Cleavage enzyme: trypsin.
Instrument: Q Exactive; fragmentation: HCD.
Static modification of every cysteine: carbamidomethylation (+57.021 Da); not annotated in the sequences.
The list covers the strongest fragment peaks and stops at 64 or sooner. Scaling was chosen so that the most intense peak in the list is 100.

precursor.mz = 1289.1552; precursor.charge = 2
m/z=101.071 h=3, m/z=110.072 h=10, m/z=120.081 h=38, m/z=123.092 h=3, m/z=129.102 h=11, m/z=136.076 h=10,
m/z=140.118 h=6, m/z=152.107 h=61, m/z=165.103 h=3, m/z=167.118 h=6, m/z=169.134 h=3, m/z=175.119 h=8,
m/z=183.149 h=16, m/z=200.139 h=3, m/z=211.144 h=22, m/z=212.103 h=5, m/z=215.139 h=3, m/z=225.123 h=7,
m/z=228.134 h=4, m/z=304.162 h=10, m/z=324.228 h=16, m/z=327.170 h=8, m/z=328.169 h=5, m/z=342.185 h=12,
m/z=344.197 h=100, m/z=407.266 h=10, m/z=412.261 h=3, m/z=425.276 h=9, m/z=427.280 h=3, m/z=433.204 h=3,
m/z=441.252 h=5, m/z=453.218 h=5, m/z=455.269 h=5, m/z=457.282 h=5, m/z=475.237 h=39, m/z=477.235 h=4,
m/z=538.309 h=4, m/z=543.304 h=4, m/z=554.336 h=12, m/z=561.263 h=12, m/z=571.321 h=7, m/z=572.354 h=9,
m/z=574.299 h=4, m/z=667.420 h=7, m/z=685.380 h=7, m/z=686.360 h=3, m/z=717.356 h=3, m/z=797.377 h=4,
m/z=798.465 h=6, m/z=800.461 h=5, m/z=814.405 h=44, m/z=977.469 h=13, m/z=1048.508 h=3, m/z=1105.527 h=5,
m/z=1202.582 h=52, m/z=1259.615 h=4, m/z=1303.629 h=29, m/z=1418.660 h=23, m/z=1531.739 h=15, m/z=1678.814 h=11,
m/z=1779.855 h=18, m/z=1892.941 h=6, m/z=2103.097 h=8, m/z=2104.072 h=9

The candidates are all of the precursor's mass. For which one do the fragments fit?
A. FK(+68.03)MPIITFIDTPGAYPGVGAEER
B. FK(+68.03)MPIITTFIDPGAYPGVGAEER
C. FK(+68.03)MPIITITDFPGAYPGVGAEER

Choose A, FK(+68.03)MPIITFIDTPGAYPGVGAEER. Matched ions (b and y): 20 for A, 18 for B and 18 for C.

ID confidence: 99%
Fragment assignments: imm F at 120.081 | imm Y at 136.076 | y1 at 175.119 | int PI-28 at 183.149 | int PI at 211.144 | int IT at 215.139 | int VGA at 228.134 | y2 at 304.162 | int PII at 324.228 | b2-17 at 327.170 | int K(+68.03)M at 328.169 | int MPI at 342.185 | b2 at 344.197 | int PIIT at 425.276 | y3 at 433.204 | int MPII at 455.269 | b3 at 475.237 | int TFID at 477.235 | int K(+68.03)MPI at 538.309 | y5 at 561.263 | b5 at 685.380 | y7 at 717.356 | y8-17 at 797.377 | b6 at 798.465 | y8 at 814.405 | y9 at 977.469 | y10 at 1048.508 | y11 at 1105.527 | y12 at 1202.582 | y13 at 1303.629 | y14 at 1418.660 | y15 at 1531.739 | y16 at 1678.814 | y17 at 1779.855 | y18 at 1892.941